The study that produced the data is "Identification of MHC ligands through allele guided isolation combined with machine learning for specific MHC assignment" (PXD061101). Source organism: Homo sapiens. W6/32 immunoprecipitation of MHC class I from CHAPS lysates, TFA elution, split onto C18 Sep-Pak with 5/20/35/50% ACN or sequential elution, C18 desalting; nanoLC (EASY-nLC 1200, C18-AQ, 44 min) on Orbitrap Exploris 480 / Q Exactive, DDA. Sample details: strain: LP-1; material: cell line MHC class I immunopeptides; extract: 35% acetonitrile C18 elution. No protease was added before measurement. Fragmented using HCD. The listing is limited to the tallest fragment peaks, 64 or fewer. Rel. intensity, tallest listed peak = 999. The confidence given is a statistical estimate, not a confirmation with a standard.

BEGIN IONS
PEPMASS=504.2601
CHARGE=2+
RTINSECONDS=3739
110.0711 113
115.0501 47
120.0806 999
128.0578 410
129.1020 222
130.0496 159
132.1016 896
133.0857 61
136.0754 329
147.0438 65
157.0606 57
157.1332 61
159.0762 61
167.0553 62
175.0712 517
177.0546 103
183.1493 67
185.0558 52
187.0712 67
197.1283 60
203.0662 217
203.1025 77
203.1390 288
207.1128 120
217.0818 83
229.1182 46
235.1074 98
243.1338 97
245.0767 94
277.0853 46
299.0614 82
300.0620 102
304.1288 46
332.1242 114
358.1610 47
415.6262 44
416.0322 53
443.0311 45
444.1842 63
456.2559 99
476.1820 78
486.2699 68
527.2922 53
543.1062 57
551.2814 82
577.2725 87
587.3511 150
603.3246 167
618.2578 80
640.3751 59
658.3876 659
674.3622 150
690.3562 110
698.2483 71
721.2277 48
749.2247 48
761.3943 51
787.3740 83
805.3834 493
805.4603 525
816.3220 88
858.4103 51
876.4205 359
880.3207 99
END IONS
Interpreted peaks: y1 +L (132.1016) | y2 +A (203.1390) | y5 +RLD (587.3511) | y6 +A (658.3876) | y7 +F (805.4603) | b2 +DS (203.0662) | b5 +FAR (577.2725) | b6 +L (690.3562) | b7 +D (805.3834) | b8 +A (876.4205) | y6-H2O (640.3751) | b2-H2O (185.0558) | b3-H2O (332.1242) | b7-H2O (787.3740) | b8-H2O (858.4103) | a2 (175.0712) | internal DA-CO (159.0762) | internal DA (187.0712) | internal SF-CO (207.1128) | internal LD (229.1182) | internal SF (235.1074) | internal ARLD (456.2559) | F immonium (120.0806)
Peptide candidates: {"DSFARLDAL": "99%"}
Formula: C44H70N12O15
Calculated mass: 1006.5084 Da
Backbone bonds with an ion: 7 of 8
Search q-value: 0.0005
Protein match: Beta-1,3-galactosyltransferase 6 (B3GALT6, Q96L58)
Order not fixed by the main ion series: D1-S2